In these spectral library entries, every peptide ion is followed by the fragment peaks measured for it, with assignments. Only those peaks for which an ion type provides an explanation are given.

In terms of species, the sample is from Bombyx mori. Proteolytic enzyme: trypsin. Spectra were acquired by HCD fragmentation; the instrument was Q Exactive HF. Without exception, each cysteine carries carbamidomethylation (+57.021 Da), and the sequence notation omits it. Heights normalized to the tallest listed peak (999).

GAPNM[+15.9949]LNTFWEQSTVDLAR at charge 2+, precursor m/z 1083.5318
-----
{120.081, 751} = imm F
{141.103, 224} = int(AP-CO)
{159.092, 241} = imm W
{169.098, 354} = int(AP)
{175.120, 705} = y1
{212.104, 544} = int(PN)
{226.120, 166} = b3
{246.157, 251} = y2
{359.140, 536} = int(PNM[+15.9949])
{359.242, 478} = y3
{472.224, 224} = int(PNM[+15.9949]L)
{474.269, 334} = y4
{586.268, 172} = int(PNM[+15.9949]LN)
{761.420, 381} = y7
{889.479, 426} = y8
{1018.523, 679} = y9
{1019.500, 999} = y17++
{1075.015, 303} = parent-NH3++
{1204.601, 983} = y10
{1351.670, 582} = y11
{1452.718, 466} = y12
{1566.760, 570} = y13
{1679.848, 242} = y14
-----
Certainty: almost certain

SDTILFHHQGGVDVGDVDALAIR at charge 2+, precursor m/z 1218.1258
-----
{175.119, 521} = y1
{275.126, 183} = int(HH)
{304.115, 231} = b3
{399.189, 219} = b4-H2O
{417.199, 265} = b4
{530.283, 232} = b5
{543.362, 999} = y5
{757.458, 651} = y7
{786.418, 219} = a7
{811.421, 371} = y16++
{814.412, 426} = b7
{879.950, 515} = y17++
{923.478, 207} = a8
{929.509, 238} = y9
{951.471, 344} = b8
{953.484, 285} = y18++
{1010.026, 249} = y19++
{1028.576, 735} = y10
{1079.530, 302} = b9
{1117.093, 357} = y21++
{1143.605, 250} = y11
{1209.112, 335} = parent-H2O++
{1356.715, 870} = y14
{1407.668, 323} = b13
{1467.750, 380} = y15-NH3
{1484.774, 551} = y15
{1621.833, 932} = y16
{1678.788, 192} = b16
{1758.890, 349} = y17
{1892.880, 192} = b18
-----
Certainty: almost certain

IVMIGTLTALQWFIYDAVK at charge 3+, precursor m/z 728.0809
-----
{120.081, 999} = imm F
{129.102, 350} = y1-H2O
{130.086, 134} = y1-NH3
{136.076, 709} = imm Y
{143.118, 284} = int(IG-CO)
{147.113, 253} = y1
{157.134, 105} = int(AL-CO)
{159.092, 759} = imm W
{171.113, 101} = int(IG)
{185.129, 96} = int(AL)
{185.165, 496} = a2
{213.160, 494} = b2
{215.140, 137} = int(TL)
{217.137, 179} = int(MI-CO)
{242.151, 143} = int(LQ)
{245.132, 106} = int(MI)
{344.201, 159} = b3
{432.247, 107} = y4
{595.309, 235} = y5
{708.393, 286} = y6
{855.464, 452} = y7
{882.515, 100} = b9-H2O
{1041.544, 473} = y8
{1169.601, 220} = y9
-----
Certainty: almost certain

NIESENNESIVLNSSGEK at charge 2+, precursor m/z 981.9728
-----
{129.103, 527} = y1-H2O
{200.140, 999} = a2
{228.135, 536} = b2
{357.178, 290} = b3
{507.243, 274} = y5
{621.286, 512} = y6
{734.370, 688} = y7
{833.440, 632} = y8
{973.462, 314} = parent-NH3++
{1033.557, 431} = y10
{1162.601, 205} = y11
{1390.688, 222} = y13
{1606.761, 299} = y15
-----
Certainty: almost certain